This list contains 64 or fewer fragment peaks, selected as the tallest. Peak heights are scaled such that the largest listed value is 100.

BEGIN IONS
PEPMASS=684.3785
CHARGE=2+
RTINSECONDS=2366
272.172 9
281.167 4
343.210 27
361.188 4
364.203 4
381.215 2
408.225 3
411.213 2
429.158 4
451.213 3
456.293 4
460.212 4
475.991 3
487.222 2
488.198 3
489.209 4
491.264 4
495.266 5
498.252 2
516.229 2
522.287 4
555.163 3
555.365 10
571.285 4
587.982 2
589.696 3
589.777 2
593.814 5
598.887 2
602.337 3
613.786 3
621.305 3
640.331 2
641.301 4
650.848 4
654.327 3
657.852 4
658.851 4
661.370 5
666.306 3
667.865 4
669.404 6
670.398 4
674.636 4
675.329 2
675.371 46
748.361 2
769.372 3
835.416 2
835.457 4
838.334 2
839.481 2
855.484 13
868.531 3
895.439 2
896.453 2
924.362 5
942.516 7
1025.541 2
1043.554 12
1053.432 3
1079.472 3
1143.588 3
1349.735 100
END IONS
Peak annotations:
272.172 → y2 +PR
343.210 → y3 +A
456.293 → y4 +L
555.365 → y5 +V
669.404 → y6 +N
855.484 → y7 +W
942.516 → y8 +S
1043.554 → y9 +T
522.287 → y9^2
1025.541 → b9
408.225 → b4-H2O
895.439 → b8-NH3
675.371 → precursor-H2O^2
489.209 → internal TSWN
571.285 → internal PVTSW
First choice: QPVTSWNVLAPR
Match confidence: confident
Elemental formula: C62H98N18O17
Monoisotopic mass: 1366.7357 Da
Mass error: +4.9 ppm
Intensity explained: 38%
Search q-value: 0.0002
From protein: Protein-methionine-sulfoxide reductase catalytic subunit MsrP (msrP, Q9A4T2)
Protein positions: 239-250
Species: Caulobacter vibrioides
Observed mass: 1366.742 Da
Stretches of unproven order: Q1-V3, P11-R12

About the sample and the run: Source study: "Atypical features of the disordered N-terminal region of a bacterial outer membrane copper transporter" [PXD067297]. Derived from Caulobacter vibrioides NA1000. Digestion protease: trypsin. Spectrometer: timsTOF Pro.